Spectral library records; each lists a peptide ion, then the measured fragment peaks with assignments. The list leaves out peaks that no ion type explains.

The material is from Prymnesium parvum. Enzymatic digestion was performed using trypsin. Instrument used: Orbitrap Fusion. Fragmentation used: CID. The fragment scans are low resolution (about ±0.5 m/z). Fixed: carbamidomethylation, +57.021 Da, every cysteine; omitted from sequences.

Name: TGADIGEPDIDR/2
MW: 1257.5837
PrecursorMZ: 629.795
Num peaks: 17
230.2 6 b3
290.2 8 y2
327.2 10 b4-H2O
345.1 37 b4
403.3 7 y3
430.2 33 a5
440.3 22 b5-H2O
458.2 77 b5
487.3 5 a6
497.2 8 b6-H2O
515.3 11 b6
615.3 87 y5
616.3 92 a7
644.3 25 b7
744.4 12 y6
801.4 100 y7
914.4 9 y8
Reliability: 0.99